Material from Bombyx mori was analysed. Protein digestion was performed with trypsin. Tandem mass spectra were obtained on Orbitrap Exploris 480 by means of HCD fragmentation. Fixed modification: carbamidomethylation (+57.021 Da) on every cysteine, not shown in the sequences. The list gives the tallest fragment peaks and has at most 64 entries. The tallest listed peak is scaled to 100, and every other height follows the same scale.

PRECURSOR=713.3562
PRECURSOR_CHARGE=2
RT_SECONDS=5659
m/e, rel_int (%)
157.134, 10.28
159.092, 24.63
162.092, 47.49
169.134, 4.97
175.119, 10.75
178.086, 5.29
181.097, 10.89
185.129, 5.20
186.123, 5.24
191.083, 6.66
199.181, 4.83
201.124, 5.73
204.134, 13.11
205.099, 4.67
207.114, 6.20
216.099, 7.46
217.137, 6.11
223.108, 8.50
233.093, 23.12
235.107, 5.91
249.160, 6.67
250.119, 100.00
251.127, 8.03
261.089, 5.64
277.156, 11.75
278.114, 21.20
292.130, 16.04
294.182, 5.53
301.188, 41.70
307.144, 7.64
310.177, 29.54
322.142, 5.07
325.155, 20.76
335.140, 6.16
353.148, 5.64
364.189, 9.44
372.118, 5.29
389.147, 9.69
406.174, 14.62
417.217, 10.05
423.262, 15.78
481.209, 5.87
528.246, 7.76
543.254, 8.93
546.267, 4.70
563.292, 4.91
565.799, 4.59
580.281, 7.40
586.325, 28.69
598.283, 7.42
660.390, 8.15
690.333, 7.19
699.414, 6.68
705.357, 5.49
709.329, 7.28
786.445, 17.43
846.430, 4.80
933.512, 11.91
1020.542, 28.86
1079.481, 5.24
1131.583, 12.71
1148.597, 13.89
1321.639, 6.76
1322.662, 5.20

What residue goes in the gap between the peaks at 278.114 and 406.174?
Subtraction gives 128.060, which matches the residue mass of glutamine (Q) (128.059).

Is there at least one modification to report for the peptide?
No.

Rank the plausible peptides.
NYQSFSIYLYK (very strong)

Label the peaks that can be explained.
250.12 a2
310.18 y2
1020.54 y8
586.33 y4
278.11 b2
786.45 y6
292.13 int(YQ)
423.26 y3
406.17 b3
1148.60 y9
1131.58 y9-NH3
933.51 y7
277.16 int(IY)
389.15 b3-NH3
364.19 int(SIY)
216.10 int(QS)
699.41 y5
249.16 int(IY-CO)
207.11 int(SF-CO)
235.11 int(SF)
201.12 int(SI)
261.09 b2-NH3
322.14 int(SFS)
565.80 y9-H2O++